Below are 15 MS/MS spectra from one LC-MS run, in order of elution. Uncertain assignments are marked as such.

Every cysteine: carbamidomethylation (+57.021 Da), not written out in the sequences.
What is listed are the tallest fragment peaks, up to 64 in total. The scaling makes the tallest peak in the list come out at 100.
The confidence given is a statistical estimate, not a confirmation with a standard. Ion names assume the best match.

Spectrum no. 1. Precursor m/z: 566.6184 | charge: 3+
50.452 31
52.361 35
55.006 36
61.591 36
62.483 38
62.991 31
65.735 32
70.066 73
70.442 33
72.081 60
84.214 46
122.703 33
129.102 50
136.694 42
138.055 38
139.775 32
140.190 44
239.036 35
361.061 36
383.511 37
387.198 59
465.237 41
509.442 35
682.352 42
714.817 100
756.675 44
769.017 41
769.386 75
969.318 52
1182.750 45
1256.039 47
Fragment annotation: y(9)(2+) at 465.237, b(3) at 387.198, b(6) at 682.352, b(7) at 769.386, y(1)-H2O at 129.102, immonium P at 70.066
First choice: [Acetyl]-STRPPTSPDAADANKK
Confidence in the match: about even
Observed mass: 1696.833 Da

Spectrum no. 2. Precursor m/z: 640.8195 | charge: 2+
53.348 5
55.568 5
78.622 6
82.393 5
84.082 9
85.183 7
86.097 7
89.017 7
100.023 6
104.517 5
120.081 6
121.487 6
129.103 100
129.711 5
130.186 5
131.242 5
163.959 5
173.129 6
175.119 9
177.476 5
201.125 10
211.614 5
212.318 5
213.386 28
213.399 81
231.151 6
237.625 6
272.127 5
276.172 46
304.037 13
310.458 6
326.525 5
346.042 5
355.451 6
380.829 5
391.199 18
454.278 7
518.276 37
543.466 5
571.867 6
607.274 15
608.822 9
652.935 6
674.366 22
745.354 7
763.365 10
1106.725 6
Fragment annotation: y(1) at 175.119, y(4) at 518.276, y(6) at 674.366, b(2) at 276.172, b(3) at 391.199, b(5) at 607.274, b(7) at 763.365, y(4)-CH4SO at 454.278, b(7)-H2O at 745.354, precursor-CH4SO(2+) at 608.822, internal DGV at 272.127, immonium K-NH3 at 84.082, immonium F at 120.081
First choice: FKDTDGVPM[Oxidation]VR
Confidence in the match: almost certain
Formula: C55H89N15O18S
Monoisotopic mass: 1279.6231 Da
Explained intensity: 34%
Backbone bonds with an ion: 5 of 10
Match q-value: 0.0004
Species: Cryptococcus neoformans
Observed mass: 1279.624 Da
Order not shown by the fragments: F1-K2, T4-D5, G6-V7, P8-V10

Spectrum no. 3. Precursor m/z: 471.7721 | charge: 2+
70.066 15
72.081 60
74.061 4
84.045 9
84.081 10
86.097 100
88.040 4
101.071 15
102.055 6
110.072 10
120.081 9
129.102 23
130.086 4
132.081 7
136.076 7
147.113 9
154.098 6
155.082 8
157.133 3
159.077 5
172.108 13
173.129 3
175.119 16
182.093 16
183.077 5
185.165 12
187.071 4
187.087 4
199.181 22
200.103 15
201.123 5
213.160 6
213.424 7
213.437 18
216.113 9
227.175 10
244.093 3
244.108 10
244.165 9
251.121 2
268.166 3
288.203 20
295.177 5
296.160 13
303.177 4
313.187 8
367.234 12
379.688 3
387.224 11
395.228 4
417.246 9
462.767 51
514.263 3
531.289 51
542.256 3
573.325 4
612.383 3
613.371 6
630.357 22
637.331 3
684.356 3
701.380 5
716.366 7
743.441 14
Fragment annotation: y(1) at 175.119, y(2) at 288.203, y(3) at 417.246, y(4) at 531.289, y(5) at 630.357, y(6) at 743.441, b(2) at 200.103, b(3) at 313.187, y(4)-NH3 at 514.263, b(2)-H2O at 182.093, b(2)-NH3 at 183.077, b(3)-H2O at 295.177, b(3)-NH3 at 296.160, b(4)-NH3 at 395.228, b(6)-H2O at 637.331, a(1) at 101.071, a(2) at 172.108, precursor-H2O(2+) at 462.767, internal LV-CO at 185.165, internal LV at 213.160, internal NE at 244.093, immonium V at 72.081, immonium E-H2O at 84.045, immonium L/I at 86.097, immonium E at 102.055
First choice: QALVNEIR
Confidence in the match: almost certain
Formula: C40H71N13O13
Monoisotopic mass: 941.5294 Da
Explained intensity: 62%
Backbone bonds with an ion: 6 of 7
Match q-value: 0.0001
Species: Cryptococcus neoformans
Observed mass: 941.530 Da
Order not shown by the fragments: Q1-A2

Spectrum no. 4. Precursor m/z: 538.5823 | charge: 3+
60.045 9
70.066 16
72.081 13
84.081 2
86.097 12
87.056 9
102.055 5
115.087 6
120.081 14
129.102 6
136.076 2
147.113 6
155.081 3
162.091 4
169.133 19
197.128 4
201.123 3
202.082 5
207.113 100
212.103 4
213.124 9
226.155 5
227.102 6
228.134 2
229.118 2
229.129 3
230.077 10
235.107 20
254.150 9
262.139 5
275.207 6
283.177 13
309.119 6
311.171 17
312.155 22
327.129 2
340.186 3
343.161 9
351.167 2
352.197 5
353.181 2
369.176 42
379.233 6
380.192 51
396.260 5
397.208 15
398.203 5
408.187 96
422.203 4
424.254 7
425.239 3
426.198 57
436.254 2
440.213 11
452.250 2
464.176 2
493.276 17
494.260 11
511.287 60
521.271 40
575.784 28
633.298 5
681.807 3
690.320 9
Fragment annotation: y(1) at 147.113, y(2) at 275.207, y(9)(2+) at 575.784, y(10)(2+) at 633.298, y(11)(2+) at 690.320, b(2) at 235.107, b(4) at 464.176, y(1)-H2O at 129.102, y(11)-NH3(2+) at 681.807, a(1) at 60.045, a(2) at 207.113, internal NDP at 327.129, immonium P at 70.066, immonium V at 72.081, immonium K-NH3 at 84.081, immonium N at 87.056, immonium E at 102.055, immonium F at 120.081, immonium Y at 136.076
First choice: SFNDPEVEEYEKK
Confidence in the match: highly likely
Formula: C71H104N16O27
Monoisotopic mass: 1612.7257 Da
Explained intensity: 29%
Backbone bonds with an ion: 5 of 12
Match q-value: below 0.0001
Species: Cryptococcus neoformans
Observed mass: 1612.725 Da
Order not shown by the fragments: S1-F2, P5-E11

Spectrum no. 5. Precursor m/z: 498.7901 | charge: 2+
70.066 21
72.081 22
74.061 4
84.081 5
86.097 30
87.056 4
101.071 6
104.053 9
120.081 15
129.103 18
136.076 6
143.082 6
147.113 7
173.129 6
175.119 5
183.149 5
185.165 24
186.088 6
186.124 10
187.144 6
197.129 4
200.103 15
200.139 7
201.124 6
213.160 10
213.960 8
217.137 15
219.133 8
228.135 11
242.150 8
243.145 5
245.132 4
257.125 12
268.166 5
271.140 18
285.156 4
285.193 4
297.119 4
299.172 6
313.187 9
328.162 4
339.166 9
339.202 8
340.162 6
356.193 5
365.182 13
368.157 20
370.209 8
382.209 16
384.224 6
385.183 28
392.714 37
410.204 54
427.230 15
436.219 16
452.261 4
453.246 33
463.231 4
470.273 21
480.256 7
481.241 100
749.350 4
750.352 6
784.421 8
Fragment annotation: y(1) at 147.113, y(7) at 784.421, y(7)(2+) at 392.714, b(2) at 213.160, y(1)-H2O at 129.103, a(2) at 185.165, immonium P at 70.066, immonium V at 72.081, immonium T at 74.061, immonium K-NH3 at 84.081, immonium L/I at 86.097, immonium N at 87.056
First choice: VLPIDNPTK
Confidence in the match: more likely than not
Observed mass: 995.566 Da

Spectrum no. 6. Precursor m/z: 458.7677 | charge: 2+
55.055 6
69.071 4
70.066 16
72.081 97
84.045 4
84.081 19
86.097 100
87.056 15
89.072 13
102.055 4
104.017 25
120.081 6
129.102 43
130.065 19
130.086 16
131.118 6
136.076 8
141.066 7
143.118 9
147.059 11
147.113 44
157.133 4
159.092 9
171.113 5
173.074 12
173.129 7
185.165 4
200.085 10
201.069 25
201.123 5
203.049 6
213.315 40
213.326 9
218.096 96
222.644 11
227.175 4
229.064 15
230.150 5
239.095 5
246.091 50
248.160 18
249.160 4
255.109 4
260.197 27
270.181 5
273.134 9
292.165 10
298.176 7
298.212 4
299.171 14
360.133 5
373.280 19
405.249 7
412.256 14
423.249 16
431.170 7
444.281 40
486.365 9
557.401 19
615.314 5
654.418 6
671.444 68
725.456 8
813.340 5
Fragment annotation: y(1) at 147.113, y(2) at 260.197, y(3) at 373.280, y(4) at 486.365, y(7)(2+) at 423.249, b(4) at 431.170, y(1)-H2O at 129.102, y(1)-NH3 at 130.086, internal ACQ at 360.133, immonium Q-NH3 at 84.045, immonium K-NH3 at 84.081, immonium L/I at 86.097
First choice: AACQLILK
Confidence in the match: highly likely
Formula: C40H73N11O11S
Monoisotopic mass: 915.5212 Da
Explained intensity: 28%
Backbone bonds with an ion: 5 of 7
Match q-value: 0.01
Species: Cryptococcus neoformans
Observed mass: 915.521 Da
Order not shown by the fragments: A2-Q4

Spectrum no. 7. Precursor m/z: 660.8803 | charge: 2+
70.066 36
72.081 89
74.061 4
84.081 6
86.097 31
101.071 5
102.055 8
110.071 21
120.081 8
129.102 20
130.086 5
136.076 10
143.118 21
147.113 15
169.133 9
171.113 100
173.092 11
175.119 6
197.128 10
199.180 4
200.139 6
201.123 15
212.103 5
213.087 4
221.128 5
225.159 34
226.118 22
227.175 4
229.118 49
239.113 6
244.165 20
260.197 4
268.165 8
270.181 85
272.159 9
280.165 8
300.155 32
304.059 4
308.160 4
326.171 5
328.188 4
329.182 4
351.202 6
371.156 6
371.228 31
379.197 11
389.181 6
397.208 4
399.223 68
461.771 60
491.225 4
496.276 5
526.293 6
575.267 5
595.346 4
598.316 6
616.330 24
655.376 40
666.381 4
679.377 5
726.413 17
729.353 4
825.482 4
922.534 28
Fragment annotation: y(1) at 147.113, y(2) at 244.165, y(6) at 655.376, y(7) at 726.413, y(8) at 825.482, y(9) at 922.534, y(9)(2+) at 461.771, y(10)(2+) at 526.293, b(2) at 171.113, b(3) at 270.181, b(4) at 399.223, b(5) at 496.276, b(6) at 595.346, b(7) at 666.381, y(1)-H2O at 129.102, y(1)-NH3 at 130.086, a(2) at 143.118, a(4) at 371.228, internal PV-CO at 169.133, internal PV at 197.128, internal VE-CO at 201.123, internal VE at 229.118, internal PVA at 268.165, internal AVE at 300.155, internal VEP-H2O at 308.160, internal VEP at 326.171, internal AVEP at 397.208, immonium P at 70.066, immonium V at 72.081, immonium K-NH3 at 84.081, immonium L/I at 86.097, immonium E at 102.055
First choice: VAVEPVAPSNLPK
Confidence in the match: almost certain
Formula: C60H101N15O18
Monoisotopic mass: 1319.7449 Da
Explained intensity: 76%
Backbone bonds with an ion: 8 of 12
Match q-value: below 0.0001
Species: Cryptococcus neoformans
Observed mass: 1319.746 Da
Order not shown by the fragments: V1-A2, P8-L11

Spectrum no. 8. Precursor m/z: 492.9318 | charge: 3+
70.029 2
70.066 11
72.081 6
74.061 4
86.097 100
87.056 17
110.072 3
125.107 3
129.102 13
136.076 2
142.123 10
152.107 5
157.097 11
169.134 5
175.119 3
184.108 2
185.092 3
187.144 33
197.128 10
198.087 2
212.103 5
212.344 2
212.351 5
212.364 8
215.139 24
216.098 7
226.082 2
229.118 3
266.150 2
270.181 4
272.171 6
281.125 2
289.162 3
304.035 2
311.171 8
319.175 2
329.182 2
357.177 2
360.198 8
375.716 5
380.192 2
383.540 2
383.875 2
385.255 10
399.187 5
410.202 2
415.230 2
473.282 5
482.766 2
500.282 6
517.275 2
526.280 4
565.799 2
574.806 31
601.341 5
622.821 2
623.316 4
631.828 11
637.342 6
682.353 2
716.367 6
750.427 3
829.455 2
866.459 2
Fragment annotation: y(1) at 175.119, y(2) at 272.171, y(3) at 385.255, y(4) at 500.282, y(5) at 637.342, y(5)(2+) at 319.175, y(6) at 750.427, y(6)(2+) at 375.716, y(8)(2+) at 482.766, y(9)(2+) at 526.280, y(10)(2+) at 574.806, y(10)(3+) at 383.540, y(11)(2+) at 631.828, y(12)(2+) at 682.353, b(2) at 215.139, b(3) at 329.182, y(9)-H2O(2+) at 517.275, y(10)-H2O(2+) at 565.799, y(11)-H2O(2+) at 622.821, y(11)-NH3(2+) at 623.316, b(2)-H2O at 197.128, b(3)-H2O at 311.171, a(2) at 187.144, internal NP-CO at 184.108, internal PS at 185.092, internal TN-H2O at 198.087, internal NP at 212.103, internal TN at 216.098, internal DL at 229.118, internal PSVD at 399.187, immonium P at 70.066, immonium V at 72.081, immonium T at 74.061, immonium L/I at 86.097, immonium N at 87.056, immonium H at 110.072, y(10)(3+) iso1 at 383.875
First choice: LTNPSVDLHDLPR
Confidence in the match: almost certain
Formula: C64H105N19O21
Monoisotopic mass: 1475.7732 Da
Explained intensity: 75%
Backbone bonds with an ion: 11 of 12
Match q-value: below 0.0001
Species: Cryptococcus neoformans
Observed mass: 1475.774 Da
Order not shown by the fragments: V6-D7
Apparently also in the isolation window: GVLDQLANR/2 at m/z 493.28, with b(2) at 157.097, b(3) at 270.181, y(2) at 289.162, y(3) at 360.198, y(4) at 473.282, y(5) at 601.341, y(6) at 716.367, y(7) at 829.455

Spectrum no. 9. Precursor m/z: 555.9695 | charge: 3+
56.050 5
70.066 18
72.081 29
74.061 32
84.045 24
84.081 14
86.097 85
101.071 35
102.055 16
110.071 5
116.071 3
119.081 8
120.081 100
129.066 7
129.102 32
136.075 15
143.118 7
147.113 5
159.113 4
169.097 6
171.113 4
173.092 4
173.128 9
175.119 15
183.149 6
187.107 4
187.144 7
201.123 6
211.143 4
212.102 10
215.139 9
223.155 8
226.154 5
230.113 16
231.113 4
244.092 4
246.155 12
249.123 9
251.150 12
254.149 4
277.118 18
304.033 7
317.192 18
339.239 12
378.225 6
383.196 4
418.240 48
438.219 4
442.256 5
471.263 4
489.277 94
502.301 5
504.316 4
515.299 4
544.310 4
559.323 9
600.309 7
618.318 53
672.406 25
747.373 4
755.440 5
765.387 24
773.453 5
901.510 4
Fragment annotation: y(1) at 175.119, y(2) at 246.155, y(3) at 317.192, y(4) at 418.240, y(5) at 489.277, y(6) at 618.318, y(7) at 765.387, y(7)(2+) at 383.196, b(2) at 226.154, b(3) at 339.239, b(4) at 502.301, b(5) at 559.323, b(6) at 672.406, b(7) at 773.453, b(8) at 901.510, y(5)-H2O at 471.263, y(6)-H2O at 600.309, y(7)-H2O at 747.373, y(8)-H2O(2+) at 438.219, b(7)-H2O at 755.440, b(7)-H2O(2+) at 378.225, b(8)-H2O(2+) at 442.256, internal GL-CO at 143.118, internal GL at 171.113, internal AT at 173.092, internal PI-CO at 183.149, internal LT-CO at 187.144, internal PI at 211.143, internal TQ-H2O at 212.102, internal LT at 215.139, internal TQ at 230.113, internal FE-CO at 249.123, internal FE at 277.118, internal PIYGL at 544.310, immonium P at 70.066, immonium T at 74.061, immonium E-H2O at 84.045, immonium K-NH3 at 84.081, immonium L/I at 86.097, immonium Q at 101.071, immonium E at 102.055, immonium F at 120.081, immonium Y at 136.075
First choice: KPIYGLTQFEATAAR
Confidence in the match: almost certain
Formula: C76H120N20O22
Monoisotopic mass: 1664.8886 Da
Explained intensity: 82%
Backbone bonds with an ion: 13 of 14
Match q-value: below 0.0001
Species: Cryptococcus neoformans
Observed mass: 1664.887 Da
Order not shown by the fragments: K1-P2

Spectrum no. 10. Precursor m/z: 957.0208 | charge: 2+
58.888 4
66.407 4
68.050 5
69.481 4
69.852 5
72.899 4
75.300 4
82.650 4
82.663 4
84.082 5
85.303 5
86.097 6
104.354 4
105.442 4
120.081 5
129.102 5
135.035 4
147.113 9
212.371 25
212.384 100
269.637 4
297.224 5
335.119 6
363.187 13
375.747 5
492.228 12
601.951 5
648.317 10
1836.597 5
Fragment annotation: y(1) at 147.113, y(3) at 363.187, y(4) at 492.228, y(6) at 648.317, y(1)-H2O at 129.102, immonium K-NH3 at 84.082, immonium L/I at 86.097
First choice: RPVTTGLNLEAIGVETDK
Confidence in the match: about even
Observed mass: 1912.027 Da

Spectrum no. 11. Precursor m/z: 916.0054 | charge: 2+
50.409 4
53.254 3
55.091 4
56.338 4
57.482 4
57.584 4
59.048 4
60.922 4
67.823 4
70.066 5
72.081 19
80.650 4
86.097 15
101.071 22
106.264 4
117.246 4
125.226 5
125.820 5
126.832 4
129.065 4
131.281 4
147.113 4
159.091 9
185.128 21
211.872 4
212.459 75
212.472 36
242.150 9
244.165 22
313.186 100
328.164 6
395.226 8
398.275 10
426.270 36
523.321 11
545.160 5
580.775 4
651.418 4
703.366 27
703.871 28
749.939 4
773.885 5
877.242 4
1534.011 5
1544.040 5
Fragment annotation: y(1) at 147.113, y(2) at 244.165, y(14)(2+) at 703.366, b(2) at 185.128, b(3) at 313.186, b(4) at 426.270, b(5) at 523.321, a(4) at 398.275, internal LQ at 242.150, internal LPPS at 395.226, immonium P at 70.066, immonium V at 72.081, immonium L/I at 86.097, immonium Q at 101.071, y(14)(2+) iso1 at 703.871
First choice: ALQLPPSLPPSGVSQDPK
Confidence in the match: highly likely
Formula: C82H135N21O26
Monoisotopic mass: 1829.9887 Da
Explained intensity: 59%
Backbone bonds with an ion: 6 of 17
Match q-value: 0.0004
Species: Cryptococcus neoformans
Observed mass: 1829.996 Da
Order not shown by the fragments: A1-L2, P6-D16

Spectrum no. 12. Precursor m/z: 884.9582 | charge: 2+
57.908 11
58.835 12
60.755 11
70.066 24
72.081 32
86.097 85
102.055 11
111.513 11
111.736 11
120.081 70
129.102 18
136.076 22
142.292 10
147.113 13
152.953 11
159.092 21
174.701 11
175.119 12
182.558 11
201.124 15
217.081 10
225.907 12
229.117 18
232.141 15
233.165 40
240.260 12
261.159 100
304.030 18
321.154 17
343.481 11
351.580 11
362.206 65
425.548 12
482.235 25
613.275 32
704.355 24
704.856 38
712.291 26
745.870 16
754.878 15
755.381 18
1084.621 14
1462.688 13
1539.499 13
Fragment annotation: y(1) at 175.119, y(2) at 232.141, y(4) at 482.235, y(5) at 613.275, y(13)(2+) at 704.355, y(14)(2+) at 754.878, b(2) at 261.159, b(3) at 362.206, y(14)-H2O(2+) at 745.870, a(2) at 233.165, immonium P at 70.066, immonium L/I at 86.097, immonium F at 120.081, immonium Y at 136.076, y(13)(2+) iso1 at 704.856, y(14)(2+) iso1 at 755.381
First choice: LFTPSGQLQAIMSYGR
Confidence in the match: highly likely
Formula: C79H125N21O23S
Monoisotopic mass: 1767.8978 Da
Explained intensity: 60%
Backbone bonds with an ion: 6 of 15
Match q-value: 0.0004
Species: Cryptococcus neoformans
Observed mass: 1767.902 Da
Order not shown by the fragments: L1-F2, P4-I11, S13-Y14

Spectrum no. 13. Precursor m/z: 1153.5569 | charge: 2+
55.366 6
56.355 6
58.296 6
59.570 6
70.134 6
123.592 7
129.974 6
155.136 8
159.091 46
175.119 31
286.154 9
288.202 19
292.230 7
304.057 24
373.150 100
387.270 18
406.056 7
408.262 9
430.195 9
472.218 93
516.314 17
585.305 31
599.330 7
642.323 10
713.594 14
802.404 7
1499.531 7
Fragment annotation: y(1) at 175.119, y(2) at 288.202, y(3) at 387.270, y(4) at 516.314, b(3) at 373.150, b(4) at 472.218, b(5) at 585.305, b(6) at 642.323, internal WV at 286.154, immonium W at 159.091
First choice: DAWVLGGSDPNSGTASQFEVIR
Confidence in the match: highly likely
Formula: C100H152N28O35
Monoisotopic mass: 2305.0975 Da
Explained intensity: 73%
Backbone bonds with an ion: 8 of 21
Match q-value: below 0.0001
Species: Cryptococcus neoformans
Observed mass: 2305.099 Da
Order not shown by the fragments: D1-W3, G7-F18

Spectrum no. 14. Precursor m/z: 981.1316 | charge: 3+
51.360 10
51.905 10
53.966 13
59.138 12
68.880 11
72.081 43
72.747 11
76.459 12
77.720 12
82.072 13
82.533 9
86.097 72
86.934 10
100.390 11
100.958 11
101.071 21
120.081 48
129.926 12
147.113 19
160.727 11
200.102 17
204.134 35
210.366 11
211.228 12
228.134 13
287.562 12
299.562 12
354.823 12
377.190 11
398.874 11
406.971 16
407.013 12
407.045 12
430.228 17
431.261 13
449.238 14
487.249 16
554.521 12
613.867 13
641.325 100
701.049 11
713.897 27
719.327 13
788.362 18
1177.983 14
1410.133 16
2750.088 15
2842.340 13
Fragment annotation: y(1) at 147.113, y(2) at 204.134, y(4) at 430.228, y(5) at 487.249, y(7) at 641.325, y(8) at 788.362, b(11)(2+) at 719.327, internal QA at 200.102, internal VQ at 228.134, immonium V at 72.081, immonium L/I at 86.097, immonium Q at 101.071, immonium F at 120.081
First choice: IFQQEHYTENFVQAIFSAM[Oxidation]PGGPEGK
Confidence in the match: highly likely
Formula: C133H193N33O41S
Monoisotopic mass: 2940.3752 Da
Explained intensity: 50%
Backbone bonds with an ion: 7 of 25
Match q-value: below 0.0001
Species: Cryptococcus neoformans
Observed mass: 2940.373 Da
Order not shown by the fragments: I1-F11, V12-A18, P20-G21, P23-E24

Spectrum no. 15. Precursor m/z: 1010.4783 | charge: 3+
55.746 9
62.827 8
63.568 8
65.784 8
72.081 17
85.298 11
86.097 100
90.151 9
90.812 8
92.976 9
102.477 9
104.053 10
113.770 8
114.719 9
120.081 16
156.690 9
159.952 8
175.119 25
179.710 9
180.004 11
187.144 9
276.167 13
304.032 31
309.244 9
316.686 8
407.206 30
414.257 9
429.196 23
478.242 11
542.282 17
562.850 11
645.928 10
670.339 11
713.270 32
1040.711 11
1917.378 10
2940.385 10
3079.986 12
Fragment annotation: y(1) at 175.119, y(2) at 276.167, y(3) at 407.206, y(4) at 478.242, b(4) at 429.196, b(5) at 542.282, b(6) at 670.339, immonium V at 72.081, immonium L/I at 86.097, immonium M at 104.053
First choice: DALELQGMNCLAMISEGTGVALNYAMTR
Confidence in the match: highly likely
Formula: C126H209N35O43S4
Monoisotopic mass: 3028.4126 Da
Explained intensity: 45%
Backbone bonds with an ion: 7 of 27
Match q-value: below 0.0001
Species: Cryptococcus neoformans
Observed mass: 3028.413 Da
Order not shown by the fragments: D1-E4, G7-Y24

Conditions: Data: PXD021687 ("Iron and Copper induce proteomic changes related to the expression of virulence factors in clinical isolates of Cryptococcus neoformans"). Sample organism: Cryptococcus neoformans VNI. Sample details: strain: clinical isolate 2807 (VNI); material: cytoplasmic protein extract of yeast cells; medium: minimal medium. enzyme=trypsin. Acquired on Q Exactive HF.